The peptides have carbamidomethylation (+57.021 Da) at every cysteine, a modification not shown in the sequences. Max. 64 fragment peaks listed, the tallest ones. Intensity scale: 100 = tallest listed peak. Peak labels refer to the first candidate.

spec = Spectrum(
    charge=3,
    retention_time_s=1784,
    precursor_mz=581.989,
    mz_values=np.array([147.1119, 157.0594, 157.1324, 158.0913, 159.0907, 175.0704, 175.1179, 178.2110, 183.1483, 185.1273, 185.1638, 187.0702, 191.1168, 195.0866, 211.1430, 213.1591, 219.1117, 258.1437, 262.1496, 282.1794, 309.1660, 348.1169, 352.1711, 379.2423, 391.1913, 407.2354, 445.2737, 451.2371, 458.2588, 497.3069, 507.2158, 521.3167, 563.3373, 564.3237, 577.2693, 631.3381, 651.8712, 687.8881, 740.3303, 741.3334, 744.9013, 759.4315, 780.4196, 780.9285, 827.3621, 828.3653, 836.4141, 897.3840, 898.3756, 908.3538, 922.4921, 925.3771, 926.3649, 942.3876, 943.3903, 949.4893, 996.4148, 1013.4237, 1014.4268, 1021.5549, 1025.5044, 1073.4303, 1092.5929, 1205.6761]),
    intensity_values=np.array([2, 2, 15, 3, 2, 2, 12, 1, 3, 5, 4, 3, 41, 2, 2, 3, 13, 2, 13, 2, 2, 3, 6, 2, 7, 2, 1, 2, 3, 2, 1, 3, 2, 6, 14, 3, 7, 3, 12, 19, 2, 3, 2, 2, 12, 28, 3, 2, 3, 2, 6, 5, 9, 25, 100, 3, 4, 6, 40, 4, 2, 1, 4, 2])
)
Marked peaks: y1 +K (147.1119) | y4 +AVQ (445.2737) | y6 +GE (631.3381) | y7 +K (759.4315) | y8 +Y (922.4921) | y9 +V (1021.5549) | y10 +A (1092.5929) | y11 +I (1205.6761) | y12^2+ +P (651.8712) | y14^2+ +DA (744.9013) | y15^2+ +A (780.4196) | b2 +AL (185.1273) | y2-NH3 (258.1437) | a2 (157.1324) | y15^2+ M+1 (780.9285)
Best hit: ALADAPIAVYKGEAVQK [fairly confident, 90%]
PTMs: none | Elemental formula: C79H130N20O24 | Theoretical neutral mass: 1742.9567 Da | Intensity explained: 12% | Bonds covered: 11 of 16 | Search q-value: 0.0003 | Protein match: DNA topoisomerase 1 (topA, A5FIU3) | Residues: 697-713 | Organism: Flavobacterium johnsoniae

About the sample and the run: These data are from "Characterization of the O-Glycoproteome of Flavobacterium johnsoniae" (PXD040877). The sample was prepared from Flavobacterium johnsoniae UW101. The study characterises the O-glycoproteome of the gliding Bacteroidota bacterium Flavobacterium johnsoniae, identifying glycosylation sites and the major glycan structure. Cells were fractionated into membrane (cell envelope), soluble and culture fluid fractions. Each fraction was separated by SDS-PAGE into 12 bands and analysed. Sample conditions: strain: UW101; material: soluble fraction; extract: SDS-PAGE gel bands, trypsin digest. Peptides were produced with trypsin as the protease. Recorded on Orbitrap Fusion Lumos.